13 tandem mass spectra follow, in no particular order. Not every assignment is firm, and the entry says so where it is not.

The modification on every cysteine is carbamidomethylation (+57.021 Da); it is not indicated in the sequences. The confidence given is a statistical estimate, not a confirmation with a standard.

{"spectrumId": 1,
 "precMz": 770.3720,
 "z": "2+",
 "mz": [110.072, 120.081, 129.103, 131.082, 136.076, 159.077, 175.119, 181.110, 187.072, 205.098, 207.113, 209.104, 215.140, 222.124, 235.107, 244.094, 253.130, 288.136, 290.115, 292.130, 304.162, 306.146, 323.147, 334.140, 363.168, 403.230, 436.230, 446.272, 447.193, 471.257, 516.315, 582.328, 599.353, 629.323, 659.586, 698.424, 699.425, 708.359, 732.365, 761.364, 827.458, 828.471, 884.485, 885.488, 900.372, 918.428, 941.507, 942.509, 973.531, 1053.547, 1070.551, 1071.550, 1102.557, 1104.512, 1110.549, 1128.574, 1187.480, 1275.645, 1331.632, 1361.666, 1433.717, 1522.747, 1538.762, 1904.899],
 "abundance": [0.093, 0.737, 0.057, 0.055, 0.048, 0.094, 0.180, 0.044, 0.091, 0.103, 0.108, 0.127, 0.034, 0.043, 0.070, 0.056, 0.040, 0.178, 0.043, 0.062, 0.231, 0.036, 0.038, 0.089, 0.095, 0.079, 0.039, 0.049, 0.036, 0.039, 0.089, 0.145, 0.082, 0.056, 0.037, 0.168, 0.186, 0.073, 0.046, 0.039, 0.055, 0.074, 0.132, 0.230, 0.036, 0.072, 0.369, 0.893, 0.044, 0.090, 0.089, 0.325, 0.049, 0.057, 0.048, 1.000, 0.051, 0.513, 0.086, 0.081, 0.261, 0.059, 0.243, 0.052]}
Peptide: HANLWADNGDALSR
Confidence: 90%
Alternative assignments: nothing close
Precursor neutral mass: 1538.729 Da; Order not fixed by the main ion series: H1-A2, A6-D7, N8-D10, A11-S13
Annotation: y1 = 175.119 | y4 = 446.272 | y7 = 732.365 | y9 = 918.428 | y10 = 1104.512 | y12 = 1331.632 | b2 = 209.104 | b3 = 323.147 | b4 = 436.230 | a2 = 181.110 | parent-H2O^2 = 761.364 | H immonium = 110.072

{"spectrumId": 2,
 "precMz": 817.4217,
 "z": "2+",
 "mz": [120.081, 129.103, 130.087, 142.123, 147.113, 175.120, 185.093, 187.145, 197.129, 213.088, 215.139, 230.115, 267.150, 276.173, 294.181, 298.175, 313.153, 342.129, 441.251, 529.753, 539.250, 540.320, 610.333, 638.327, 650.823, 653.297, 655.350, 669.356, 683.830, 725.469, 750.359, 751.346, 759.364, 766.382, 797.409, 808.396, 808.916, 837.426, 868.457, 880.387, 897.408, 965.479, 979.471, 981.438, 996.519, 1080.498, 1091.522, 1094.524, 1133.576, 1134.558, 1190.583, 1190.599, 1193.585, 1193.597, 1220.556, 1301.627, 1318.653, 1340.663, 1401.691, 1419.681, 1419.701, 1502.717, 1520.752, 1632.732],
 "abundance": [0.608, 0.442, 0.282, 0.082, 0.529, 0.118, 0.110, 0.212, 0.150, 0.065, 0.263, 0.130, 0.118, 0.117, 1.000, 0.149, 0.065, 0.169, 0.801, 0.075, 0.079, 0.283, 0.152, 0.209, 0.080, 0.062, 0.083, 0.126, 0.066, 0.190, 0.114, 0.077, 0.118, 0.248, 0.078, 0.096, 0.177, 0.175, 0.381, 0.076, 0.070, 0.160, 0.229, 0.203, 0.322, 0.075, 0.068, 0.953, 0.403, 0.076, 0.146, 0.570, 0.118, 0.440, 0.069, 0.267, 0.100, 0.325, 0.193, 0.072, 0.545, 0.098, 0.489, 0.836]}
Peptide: ITTQGHQAQEVFFK
Confidence: 99%
Alternative assignments: nothing close
Precursor neutral mass: 1632.829 Da; Order not fixed by the main ion series: none
Annotation: y1 = 147.113 | y2 = 294.181 | y3 = 441.251 | y4 = 540.320 | y5 = 669.356 | y7 = 868.457 | y8 = 996.519 | y9 = 1133.576 | y10 = 1190.599 | y11 = 1318.653 | y12 = 1419.701 | y13 = 1520.752 | b2 = 215.139 | b6 = 638.327 | b7 = 766.382 | b8 = 837.426 | b9 = 965.479 | b10 = 1094.524 | b11 = 1193.597 | b12 = 1340.663 | y1-H2O = 129.103 | y1-NH3 = 130.087 | y2-H2O = 276.173 | y11-NH3 = 1301.627 | y11-H2O^2 = 650.823 | y12-H2O = 1401.691 | b2-H2O = 197.129 | b3-H2O = 298.175 | b10-NH3^2 = 539.250 | a2 = 187.145 | a6 = 610.333 | parent-NH3^2 = 808.916 | internal TQ = 230.115 | F immonium = 120.081

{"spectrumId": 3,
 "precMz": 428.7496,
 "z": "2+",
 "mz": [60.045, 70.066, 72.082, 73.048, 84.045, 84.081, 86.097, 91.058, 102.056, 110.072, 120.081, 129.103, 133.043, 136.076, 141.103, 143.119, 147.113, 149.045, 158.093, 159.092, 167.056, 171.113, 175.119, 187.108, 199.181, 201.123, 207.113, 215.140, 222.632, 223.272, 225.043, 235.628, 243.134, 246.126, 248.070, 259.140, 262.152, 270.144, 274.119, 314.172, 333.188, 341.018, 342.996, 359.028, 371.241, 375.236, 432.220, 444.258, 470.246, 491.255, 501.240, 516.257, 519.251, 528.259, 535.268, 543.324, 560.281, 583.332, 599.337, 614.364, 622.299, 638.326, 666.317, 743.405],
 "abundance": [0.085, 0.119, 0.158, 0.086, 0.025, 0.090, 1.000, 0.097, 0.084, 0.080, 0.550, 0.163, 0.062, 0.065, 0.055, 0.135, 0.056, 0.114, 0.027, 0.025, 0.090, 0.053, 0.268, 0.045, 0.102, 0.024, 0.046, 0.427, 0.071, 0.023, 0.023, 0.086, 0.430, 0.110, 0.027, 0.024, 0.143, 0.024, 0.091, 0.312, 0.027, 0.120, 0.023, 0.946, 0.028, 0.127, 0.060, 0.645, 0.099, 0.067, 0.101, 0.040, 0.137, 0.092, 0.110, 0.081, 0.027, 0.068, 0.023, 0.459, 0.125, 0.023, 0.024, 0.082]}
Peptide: LEAVPATR
Confidence: 95%
Alternative assignments: nothing close
Precursor neutral mass: 855.485 Da; Order not fixed by the main ion series: P5-T7
Annotation: y1 = 175.119 | y4 = 444.258 | y4^2 = 222.632 | y5 = 543.324 | y6 = 614.364 | y7 = 743.405 | b2 = 243.134 | b3 = 314.172 | y1-NH3 = 158.093 | y2-NH3 = 259.140 | a2 = 215.140 | internal AV-CO = 143.119 | internal AV = 171.113 | internal PAT = 270.144 | P immonium = 70.066 | V immonium = 72.082 | E-H2O immonium = 84.045 | L/I immonium = 86.097 | E immonium = 102.056

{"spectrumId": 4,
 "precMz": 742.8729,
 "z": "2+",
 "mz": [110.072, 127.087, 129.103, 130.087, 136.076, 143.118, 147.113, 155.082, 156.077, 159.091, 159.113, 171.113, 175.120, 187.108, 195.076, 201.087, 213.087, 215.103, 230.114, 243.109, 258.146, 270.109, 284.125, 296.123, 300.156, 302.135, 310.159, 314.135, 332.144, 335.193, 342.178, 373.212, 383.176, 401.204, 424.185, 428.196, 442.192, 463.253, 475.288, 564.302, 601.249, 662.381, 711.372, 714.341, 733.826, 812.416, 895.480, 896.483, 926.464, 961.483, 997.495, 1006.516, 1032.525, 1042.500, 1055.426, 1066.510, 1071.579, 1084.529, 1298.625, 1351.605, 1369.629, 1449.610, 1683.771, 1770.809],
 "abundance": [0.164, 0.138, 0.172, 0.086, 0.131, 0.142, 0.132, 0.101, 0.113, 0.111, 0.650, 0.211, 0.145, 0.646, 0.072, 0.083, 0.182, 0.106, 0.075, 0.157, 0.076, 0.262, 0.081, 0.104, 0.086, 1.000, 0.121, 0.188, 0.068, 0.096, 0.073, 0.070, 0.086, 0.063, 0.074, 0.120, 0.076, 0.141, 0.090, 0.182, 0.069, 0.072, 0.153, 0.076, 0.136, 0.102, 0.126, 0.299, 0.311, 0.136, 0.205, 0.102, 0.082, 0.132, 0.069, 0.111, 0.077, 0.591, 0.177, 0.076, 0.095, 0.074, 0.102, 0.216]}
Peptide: SVDVSANTFTGASTK
Confidence: 90%
Alternative assignments: nothing close
Precursor neutral mass: 1483.731 Da; Order not fixed by the main ion series: S1-V2, G11-A12, S13-T14
Annotation: y1 = 147.113 | y3 = 335.193 | y5 = 463.253 | y6 = 564.302 | y7 = 711.372 | y8 = 812.416 | y9 = 926.464 | y10 = 997.495 | y11 = 1084.529 | y13 = 1298.625 | b2 = 187.108 | b3 = 302.135 | b4 = 401.204 | y1-H2O = 129.103 | y1-NH3 = 130.087 | y11-H2O = 1066.510 | b3-H2O = 284.125 | a2 = 159.113 | a4 = 373.212 | internal VD = 215.103 | internal TGA = 230.114 | internal VSA = 258.146

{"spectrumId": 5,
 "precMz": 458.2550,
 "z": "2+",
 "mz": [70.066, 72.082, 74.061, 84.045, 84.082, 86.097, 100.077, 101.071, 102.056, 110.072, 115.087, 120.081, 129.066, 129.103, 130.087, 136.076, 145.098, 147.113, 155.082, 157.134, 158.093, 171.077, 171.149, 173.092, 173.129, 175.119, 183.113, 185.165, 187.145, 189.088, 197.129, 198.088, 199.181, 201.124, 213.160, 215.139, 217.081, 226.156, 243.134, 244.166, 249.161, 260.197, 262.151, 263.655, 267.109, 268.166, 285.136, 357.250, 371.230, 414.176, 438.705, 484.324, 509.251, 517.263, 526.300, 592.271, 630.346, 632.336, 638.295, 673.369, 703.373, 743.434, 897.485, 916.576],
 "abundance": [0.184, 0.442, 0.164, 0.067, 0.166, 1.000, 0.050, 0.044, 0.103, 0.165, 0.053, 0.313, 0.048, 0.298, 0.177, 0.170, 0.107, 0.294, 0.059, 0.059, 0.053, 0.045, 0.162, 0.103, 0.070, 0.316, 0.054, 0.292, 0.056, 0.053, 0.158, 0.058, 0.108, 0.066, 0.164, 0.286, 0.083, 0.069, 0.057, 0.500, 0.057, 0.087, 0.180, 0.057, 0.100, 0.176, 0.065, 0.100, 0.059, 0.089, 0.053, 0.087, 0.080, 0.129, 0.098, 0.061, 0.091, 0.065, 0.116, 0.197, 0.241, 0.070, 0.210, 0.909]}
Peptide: TAPAVPFGR
Confidence: 35%
Alternative assignments: nothing close
Precursor neutral mass: 914.495 Da
Annotation: y1 = 175.119 | y7 = 743.434 | b2 = 173.092 | y1-NH3 = 158.093 | b2-H2O = 155.082 | a1 = 74.061 | a2 = 145.098 | P immonium = 70.066 | V immonium = 72.082 | F immonium = 120.081

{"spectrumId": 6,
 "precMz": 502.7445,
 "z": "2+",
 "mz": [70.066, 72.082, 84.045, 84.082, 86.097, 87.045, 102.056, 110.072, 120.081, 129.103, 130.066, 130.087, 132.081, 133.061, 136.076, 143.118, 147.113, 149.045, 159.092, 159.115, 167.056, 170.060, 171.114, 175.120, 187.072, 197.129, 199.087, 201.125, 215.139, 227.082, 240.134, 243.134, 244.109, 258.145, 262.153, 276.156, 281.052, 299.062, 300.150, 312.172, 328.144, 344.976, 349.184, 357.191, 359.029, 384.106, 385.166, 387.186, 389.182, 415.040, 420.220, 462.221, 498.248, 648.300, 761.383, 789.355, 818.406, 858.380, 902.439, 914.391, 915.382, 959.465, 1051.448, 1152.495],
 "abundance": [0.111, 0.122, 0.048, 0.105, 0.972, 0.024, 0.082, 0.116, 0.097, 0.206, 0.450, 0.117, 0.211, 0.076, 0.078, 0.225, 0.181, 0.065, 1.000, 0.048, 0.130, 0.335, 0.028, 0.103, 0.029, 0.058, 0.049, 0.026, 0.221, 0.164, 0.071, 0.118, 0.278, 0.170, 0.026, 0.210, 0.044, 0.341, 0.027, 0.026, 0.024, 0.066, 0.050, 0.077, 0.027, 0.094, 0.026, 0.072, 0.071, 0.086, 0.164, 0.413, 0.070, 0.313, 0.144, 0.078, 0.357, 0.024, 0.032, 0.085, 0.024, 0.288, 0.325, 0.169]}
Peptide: WGLWGEEK
Confidence: 99%
Alternative assignments: nothing close
Precursor neutral mass: 1003.474 Da; Order not fixed by the main ion series: G5-E6
Annotation: y1 = 147.113 | y2 = 276.156 | y4 = 462.221 | y5 = 648.300 | y6 = 761.383 | y7 = 818.406 | b2 = 244.109 | b3 = 357.191 | b7 = 858.380 | y1-H2O = 129.103 | y1-NH3 = 130.087 | y2-H2O = 258.145 | y3-H2O = 387.186 | internal GL-CO = 143.118 | internal GL = 171.114 | internal GE = 187.072 | E-H2O immonium = 84.045 | K-NH3 immonium = 84.082 | L/I immonium = 86.097 | E immonium = 102.056 | W immonium = 159.092

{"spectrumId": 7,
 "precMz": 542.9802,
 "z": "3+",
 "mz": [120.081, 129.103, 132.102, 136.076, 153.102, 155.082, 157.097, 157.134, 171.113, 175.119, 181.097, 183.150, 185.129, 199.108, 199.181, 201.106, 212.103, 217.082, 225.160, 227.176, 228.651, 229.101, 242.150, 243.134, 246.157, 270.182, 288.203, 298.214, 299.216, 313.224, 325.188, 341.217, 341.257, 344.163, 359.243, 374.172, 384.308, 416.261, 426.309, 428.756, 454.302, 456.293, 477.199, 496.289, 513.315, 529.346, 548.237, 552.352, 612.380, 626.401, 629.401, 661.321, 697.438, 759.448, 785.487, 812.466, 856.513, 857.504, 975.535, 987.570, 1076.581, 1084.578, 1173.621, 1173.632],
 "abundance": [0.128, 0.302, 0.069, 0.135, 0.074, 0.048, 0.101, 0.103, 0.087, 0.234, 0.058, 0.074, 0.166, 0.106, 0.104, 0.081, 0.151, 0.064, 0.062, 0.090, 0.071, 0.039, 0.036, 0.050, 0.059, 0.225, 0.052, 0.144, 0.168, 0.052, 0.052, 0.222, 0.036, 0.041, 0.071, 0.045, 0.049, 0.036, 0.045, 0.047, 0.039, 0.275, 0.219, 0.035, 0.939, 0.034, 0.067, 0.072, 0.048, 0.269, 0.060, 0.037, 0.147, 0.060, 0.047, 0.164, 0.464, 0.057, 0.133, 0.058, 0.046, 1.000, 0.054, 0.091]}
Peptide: GVLALPTYDAIGPIAR
Confidence: 99%
Alternative assignments: nothing close
Precursor neutral mass: 1625.919 Da; Order not fixed by the main ion series: G1-V2
Annotation: y1 = 175.119 | y2 = 246.157 | y3 = 359.243 | y4 = 456.293 | y4^2 = 228.651 | y5 = 513.315 | y6 = 626.401 | y7 = 697.438 | y8 = 812.466 | y9 = 975.535 | y10 = 1076.581 | y11 = 1173.621 | b2 = 157.097 | b3 = 270.182 | b4 = 341.217 | b5 = 454.302 | y5-NH3 = 496.289 | a2 = 129.103 | a4 = 313.224 | a5 = 426.309 | internal GP = 155.082 | internal LA-CO = 157.134 | internal IG = 171.113 | internal PT-H2O = 181.097 | internal LA = 185.129 | internal PT = 199.108 | internal AIG = 242.150 | internal LAL = 298.214 | internal PTYD = 477.199 | internal PTYDA = 548.237 | internal PTYDAI = 661.321 | Y immonium = 136.076

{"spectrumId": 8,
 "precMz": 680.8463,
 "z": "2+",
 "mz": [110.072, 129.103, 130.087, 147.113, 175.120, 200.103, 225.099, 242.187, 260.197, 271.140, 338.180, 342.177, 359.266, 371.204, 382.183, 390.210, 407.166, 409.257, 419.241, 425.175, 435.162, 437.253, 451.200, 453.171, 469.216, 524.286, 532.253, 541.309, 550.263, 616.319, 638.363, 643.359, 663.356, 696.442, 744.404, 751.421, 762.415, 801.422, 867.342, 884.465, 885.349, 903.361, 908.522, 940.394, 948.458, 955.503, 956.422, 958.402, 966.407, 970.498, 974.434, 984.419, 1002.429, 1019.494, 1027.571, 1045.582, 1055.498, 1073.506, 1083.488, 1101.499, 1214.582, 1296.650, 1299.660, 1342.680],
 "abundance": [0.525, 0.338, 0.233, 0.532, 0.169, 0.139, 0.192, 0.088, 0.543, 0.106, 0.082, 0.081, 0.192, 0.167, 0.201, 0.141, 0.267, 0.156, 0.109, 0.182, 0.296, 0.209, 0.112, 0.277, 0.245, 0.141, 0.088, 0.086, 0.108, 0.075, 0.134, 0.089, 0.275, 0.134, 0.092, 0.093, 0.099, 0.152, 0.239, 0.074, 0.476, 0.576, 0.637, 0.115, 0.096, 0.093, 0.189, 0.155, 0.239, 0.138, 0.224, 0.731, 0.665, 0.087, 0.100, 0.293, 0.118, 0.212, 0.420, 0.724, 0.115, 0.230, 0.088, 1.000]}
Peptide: EGEHPDHTVVIK
Confidence: 99%
Alternative assignments: nothing close
Precursor neutral mass: 1359.678 Da; Order not fixed by the main ion series: E1-E3, P5-D6, H7-T8
Annotation: y1 = 147.113 | y2 = 260.197 | y3 = 359.266 | y6 = 696.442 | y8 = 908.522 | y9 = 1045.582 | b4 = 453.171 | b8 = 903.361 | b9 = 1002.429 | b10 = 1101.499 | b11 = 1214.582 | y1-H2O = 129.103 | y1-NH3 = 130.087 | y2-H2O = 242.187 | y9-H2O = 1027.571 | b4-H2O = 435.162 | b8-H2O = 885.349 | b9-H2O = 984.419 | b10-H2O = 1083.488 | a9 = 974.434 | a10 = 1073.506 | internal HTVV = 437.253 | internal PDHTV = 550.263 | H immonium = 110.072

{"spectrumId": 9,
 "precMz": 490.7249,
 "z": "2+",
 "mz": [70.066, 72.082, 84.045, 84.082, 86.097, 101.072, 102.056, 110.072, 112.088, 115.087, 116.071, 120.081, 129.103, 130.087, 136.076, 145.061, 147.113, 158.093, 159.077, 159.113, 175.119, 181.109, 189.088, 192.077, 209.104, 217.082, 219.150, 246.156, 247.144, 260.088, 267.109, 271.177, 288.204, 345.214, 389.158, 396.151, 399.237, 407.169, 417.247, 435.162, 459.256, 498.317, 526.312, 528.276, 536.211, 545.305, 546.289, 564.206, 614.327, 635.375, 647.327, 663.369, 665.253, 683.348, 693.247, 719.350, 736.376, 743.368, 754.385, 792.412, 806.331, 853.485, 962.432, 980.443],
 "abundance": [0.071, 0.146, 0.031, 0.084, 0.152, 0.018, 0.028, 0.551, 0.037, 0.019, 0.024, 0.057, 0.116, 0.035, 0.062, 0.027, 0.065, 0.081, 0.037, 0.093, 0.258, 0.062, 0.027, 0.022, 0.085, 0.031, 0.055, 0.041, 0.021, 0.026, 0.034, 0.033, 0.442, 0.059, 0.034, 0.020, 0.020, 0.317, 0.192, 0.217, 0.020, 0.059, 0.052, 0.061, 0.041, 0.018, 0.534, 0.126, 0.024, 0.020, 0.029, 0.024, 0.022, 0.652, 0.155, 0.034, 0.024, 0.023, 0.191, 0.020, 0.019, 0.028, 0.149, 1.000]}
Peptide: [-17.0265]-QDAHEEIR
Confidence: 99%
Alternative assignments: nothing close
Precursor neutral mass: 979.435 Da; Order not fixed by the main ion series: Q1-D2
Annotation: y1 = 175.119 | y2 = 288.204 | y3 = 417.247 | y4 = 546.289 | y5 = 683.348 | y6 = 754.385 | b4 = 435.162 | b5 = 564.206 | b6 = 693.247 | b7 = 806.331 | y1-NH3 = 158.093 | y2-NH3 = 271.177 | y3-H2O = 399.237 | y4-H2O = 528.276 | y6-H2O = 736.376 | a1 = 84.045 | a4 = 407.169 | a5 = 536.211 | a6 = 665.253 | parent = 980.443 | internal AH-CO = 181.109 | internal AH = 209.104 | internal HE = 267.109 | internal HEE = 396.151 | L/I immonium = 86.097 | Q immonium = 101.072 | E immonium = 102.056 | H immonium = 110.072 | R-NH3 immonium = 112.088

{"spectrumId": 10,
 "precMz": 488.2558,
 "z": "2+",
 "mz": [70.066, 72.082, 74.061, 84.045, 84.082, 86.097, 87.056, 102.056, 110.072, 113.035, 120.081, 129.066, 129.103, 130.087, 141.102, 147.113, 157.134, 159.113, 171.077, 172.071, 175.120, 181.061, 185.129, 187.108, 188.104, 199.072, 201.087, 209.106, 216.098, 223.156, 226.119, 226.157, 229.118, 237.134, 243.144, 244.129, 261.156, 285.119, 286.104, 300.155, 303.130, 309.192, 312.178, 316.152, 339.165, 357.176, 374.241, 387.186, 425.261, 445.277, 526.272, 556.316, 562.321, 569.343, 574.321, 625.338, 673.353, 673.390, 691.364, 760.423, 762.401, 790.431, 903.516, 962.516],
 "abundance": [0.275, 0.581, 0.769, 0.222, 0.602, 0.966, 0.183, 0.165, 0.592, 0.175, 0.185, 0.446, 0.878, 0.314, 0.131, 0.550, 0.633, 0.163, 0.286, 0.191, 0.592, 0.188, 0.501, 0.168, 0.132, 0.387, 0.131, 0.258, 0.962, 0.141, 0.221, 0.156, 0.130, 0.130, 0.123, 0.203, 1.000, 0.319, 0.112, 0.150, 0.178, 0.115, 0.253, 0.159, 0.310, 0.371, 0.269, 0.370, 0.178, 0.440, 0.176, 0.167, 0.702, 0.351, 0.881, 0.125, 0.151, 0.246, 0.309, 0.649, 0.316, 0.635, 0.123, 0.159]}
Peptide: TNSVEAINK
Confidence: 99%
Alternative assignments: nothing close
Precursor neutral mass: 974.497 Da; Order not fixed by the main ion series: T1-N2
Annotation: y1 = 147.113 | y2 = 261.156 | y3 = 374.241 | y4 = 445.277 | y5 = 574.321 | y6 = 673.390 | y7 = 760.423 | b2 = 216.098 | b3 = 303.130 | y1-H2O = 129.103 | y1-NH3 = 130.087 | y2-H2O = 243.144 | y2-NH3 = 244.129 | y5-H2O = 556.316 | b2-NH3 = 199.072 | b3-H2O = 285.119 | b3-NH3 = 286.104 | a1 = 74.061 | a2 = 188.104 | internal AI-CO = 157.134 | internal SV-CO = 159.113 | internal AI = 185.129 | internal SV = 187.108 | internal EA = 201.087 | internal VE = 229.118 | internal VEA = 300.155 | internal SVE = 316.152 | internal SVEA = 387.186 | V immonium = 72.082 | E-H2O immonium = 84.045 | K-NH3 immonium = 84.082 | L/I immonium = 86.097 | N immonium = 87.056 | E immonium = 102.056

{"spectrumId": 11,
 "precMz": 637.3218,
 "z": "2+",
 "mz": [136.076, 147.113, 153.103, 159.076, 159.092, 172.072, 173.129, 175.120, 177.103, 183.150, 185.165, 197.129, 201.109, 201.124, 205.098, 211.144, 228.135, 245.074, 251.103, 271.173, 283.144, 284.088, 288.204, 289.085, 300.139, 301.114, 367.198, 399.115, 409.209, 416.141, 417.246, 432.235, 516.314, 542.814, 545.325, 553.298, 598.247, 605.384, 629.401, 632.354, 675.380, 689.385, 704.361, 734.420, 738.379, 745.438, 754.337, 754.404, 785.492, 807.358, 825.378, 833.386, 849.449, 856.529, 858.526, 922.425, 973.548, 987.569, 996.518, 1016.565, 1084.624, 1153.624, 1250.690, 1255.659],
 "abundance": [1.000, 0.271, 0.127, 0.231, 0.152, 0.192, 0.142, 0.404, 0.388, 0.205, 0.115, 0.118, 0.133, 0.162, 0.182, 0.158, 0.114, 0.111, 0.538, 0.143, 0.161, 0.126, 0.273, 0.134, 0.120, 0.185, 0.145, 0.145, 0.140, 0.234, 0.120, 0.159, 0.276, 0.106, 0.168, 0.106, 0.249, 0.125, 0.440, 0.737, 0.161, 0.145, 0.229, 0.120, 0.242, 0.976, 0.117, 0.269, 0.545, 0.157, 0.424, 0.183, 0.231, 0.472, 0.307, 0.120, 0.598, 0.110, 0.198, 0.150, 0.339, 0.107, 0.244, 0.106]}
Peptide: NGEDILSIWAR
Confidence: 90%
Alternative assignments: nothing close
Precursor neutral mass: 1272.629 Da; Order not fixed by the main ion series: N1-G2, W9-A10
Annotation: y1 = 175.120 | y3 = 432.235 | y4 = 545.325 | y5 = 632.354 | y6 = 745.438 | y7 = 858.526 | y8 = 973.548 | b2 = 172.072 | b3 = 301.114 | b4 = 416.141 | b3-NH3 = 284.088 | b4-NH3 = 399.115 | W immonium = 159.092

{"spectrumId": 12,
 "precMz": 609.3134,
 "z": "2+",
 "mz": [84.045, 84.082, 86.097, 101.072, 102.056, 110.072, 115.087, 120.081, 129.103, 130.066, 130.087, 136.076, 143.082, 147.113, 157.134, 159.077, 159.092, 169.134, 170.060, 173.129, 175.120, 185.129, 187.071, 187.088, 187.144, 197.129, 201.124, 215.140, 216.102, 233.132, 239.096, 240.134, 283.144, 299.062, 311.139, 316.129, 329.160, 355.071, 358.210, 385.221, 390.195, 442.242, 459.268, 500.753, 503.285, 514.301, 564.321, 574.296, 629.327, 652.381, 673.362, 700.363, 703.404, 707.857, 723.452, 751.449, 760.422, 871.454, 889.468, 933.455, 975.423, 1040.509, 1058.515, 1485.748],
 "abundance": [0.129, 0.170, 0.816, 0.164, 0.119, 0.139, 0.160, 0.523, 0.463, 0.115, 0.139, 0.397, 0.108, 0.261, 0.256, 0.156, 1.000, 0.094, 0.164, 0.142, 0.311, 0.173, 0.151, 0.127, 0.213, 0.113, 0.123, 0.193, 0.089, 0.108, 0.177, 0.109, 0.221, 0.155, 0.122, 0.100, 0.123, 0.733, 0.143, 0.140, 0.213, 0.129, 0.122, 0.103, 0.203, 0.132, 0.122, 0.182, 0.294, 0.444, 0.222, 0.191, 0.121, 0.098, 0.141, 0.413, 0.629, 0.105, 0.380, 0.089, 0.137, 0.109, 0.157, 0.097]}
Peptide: AAWEGTVLGGEK
Confidence: 99%
Alternative assignments: nothing close
Precursor neutral mass: 1216.612 Da; Order not fixed by the main ion series: T6-V7, G9-E11
Annotation: y1 = 147.113 | y4 = 390.195 | y5 = 503.285 | y7 = 703.404 | y8 = 760.422 | y9 = 889.468 | b2 = 143.082 | b3 = 329.160 | y1-H2O = 129.103 | y1-NH3 = 130.087 | y9-H2O = 871.454 | y10-NH3 = 1058.515 | a2 = 115.087 | E-H2O immonium = 84.045 | K-NH3 immonium = 84.082 | L/I immonium = 86.097 | E immonium = 102.056 | W immonium = 159.092

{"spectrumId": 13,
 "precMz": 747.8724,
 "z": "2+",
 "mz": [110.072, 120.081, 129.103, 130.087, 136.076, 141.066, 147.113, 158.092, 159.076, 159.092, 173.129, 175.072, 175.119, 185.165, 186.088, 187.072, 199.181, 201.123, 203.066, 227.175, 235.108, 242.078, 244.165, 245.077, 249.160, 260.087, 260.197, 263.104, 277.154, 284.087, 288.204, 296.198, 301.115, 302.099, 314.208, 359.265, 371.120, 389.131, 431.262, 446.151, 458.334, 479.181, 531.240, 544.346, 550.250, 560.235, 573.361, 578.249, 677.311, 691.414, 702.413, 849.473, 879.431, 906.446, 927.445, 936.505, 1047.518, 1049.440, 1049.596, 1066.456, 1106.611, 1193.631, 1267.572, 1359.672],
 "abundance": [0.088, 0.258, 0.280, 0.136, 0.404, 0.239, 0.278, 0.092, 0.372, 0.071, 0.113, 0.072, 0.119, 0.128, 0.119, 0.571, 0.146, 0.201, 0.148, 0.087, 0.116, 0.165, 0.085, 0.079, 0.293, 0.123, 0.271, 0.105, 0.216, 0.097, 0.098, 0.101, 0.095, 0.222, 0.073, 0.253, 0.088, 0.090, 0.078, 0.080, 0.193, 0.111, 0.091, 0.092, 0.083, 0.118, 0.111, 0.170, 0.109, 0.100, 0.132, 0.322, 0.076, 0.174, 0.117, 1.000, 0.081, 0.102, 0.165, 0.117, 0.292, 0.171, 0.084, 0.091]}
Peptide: GEDSGLSFEDVVLK
Confidence: 99%
Alternative assignments: nothing close
Precursor neutral mass: 1493.730 Da; Order not fixed by the main ion series: G1-E2, F8-E9
Annotation: y1 = 147.113 | y2 = 260.197 | y3 = 359.265 | y4 = 458.334 | y5 = 573.361 | y7 = 849.473 | y8 = 936.505 | y9 = 1049.596 | y10 = 1106.611 | b2 = 187.072 | b3 = 302.099 | b4 = 389.131 | b5 = 446.151 | y1-H2O = 129.103 | y1-NH3 = 130.087 | b3-H2O = 284.087 | b4-H2O = 371.120 | a2 = 159.076 | internal LS-CO = 173.129 | internal DS-CO = 175.072 | internal LS = 201.123 | internal DS = 203.066 | internal SF = 235.108 | internal DSG-H2O = 242.078 | internal ED = 245.077 | internal DSG = 260.087 | internal SFED = 479.181 | F immonium = 120.081

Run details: Material from Sordaria macrospora was analysed. The enzyme used for digestion was trypsin. Instrument used: Q Exactive HF. The software merged each recognised isotope cluster into one peak at charge 1.